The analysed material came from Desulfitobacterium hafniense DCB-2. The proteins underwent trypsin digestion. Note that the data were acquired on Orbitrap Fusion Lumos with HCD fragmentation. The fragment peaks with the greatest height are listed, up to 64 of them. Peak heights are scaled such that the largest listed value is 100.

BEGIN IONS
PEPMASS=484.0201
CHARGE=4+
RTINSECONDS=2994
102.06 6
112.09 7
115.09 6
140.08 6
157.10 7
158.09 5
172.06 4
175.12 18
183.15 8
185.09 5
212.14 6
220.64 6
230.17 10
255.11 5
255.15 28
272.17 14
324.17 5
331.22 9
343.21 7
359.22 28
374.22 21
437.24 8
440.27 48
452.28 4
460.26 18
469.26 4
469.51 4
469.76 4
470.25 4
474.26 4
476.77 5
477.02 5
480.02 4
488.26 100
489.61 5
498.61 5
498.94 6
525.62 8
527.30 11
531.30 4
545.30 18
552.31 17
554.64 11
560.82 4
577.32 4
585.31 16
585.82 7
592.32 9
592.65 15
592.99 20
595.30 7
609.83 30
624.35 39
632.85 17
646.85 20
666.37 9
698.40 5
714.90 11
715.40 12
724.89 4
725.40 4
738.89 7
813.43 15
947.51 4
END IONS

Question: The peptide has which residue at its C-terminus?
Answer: R = arginine.

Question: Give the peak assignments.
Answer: 175.12 = y1+, 272.17 = y2+, 343.21 = y3+, 440.27 = y4+, 220.64 = y4++, 527.30 = y5+, 624.35 = y6+, 560.82 = y10++, 374.22 = y10+++, 525.62 = y14+++, 359.22 = b1+, 488.26 = b2+, 585.31 = b3+, 698.40 = b4+, 813.43 = b5+, 577.32 = b8++, 437.24 = b9+++, 498.61 = b11+++, 554.64 = b13+++, 158.09 = y1-NH3+, 255.15 = y2-NH3+, 947.51 = y9-NH3+, 474.26 = y9-NH3++, 552.31 = y10-NH3++, 609.83 = y11-NH3++, 666.37 = y12-NH3++, 714.90 = y13-NH3++, 470.25 = b2-H2O+, 646.85 = b9-NH3++, 738.89 = b11-NH3++, 331.22 = a1+, 460.26 = a2+, 157.10 = int(PS-CO), 185.09 = int(PS), 102.06 = imm E, 112.09 = imm R-NH3, 230.17 = whole tag, 498.94 = b11+++ isotope, 715.40 = y13-NH3++ isotope

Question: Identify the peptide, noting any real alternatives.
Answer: (+229.16)-EEPIDRPSRPSPAPR
Assignment confidence: high
Lower-ranked matches: n/a

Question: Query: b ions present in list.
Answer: b1, b2, b3, b4, b5, b8, b9, b11 and b13.

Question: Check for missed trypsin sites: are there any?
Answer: None.

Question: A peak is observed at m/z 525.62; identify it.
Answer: Assignment for m/z 525.62: y14+++, i.e. the last 14 residues (EPIDRPSRPSPAPR), charge 3+.

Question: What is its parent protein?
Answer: Uncharacterized protein (Dhaf_2898, B8FYJ8), residues 74 to 88.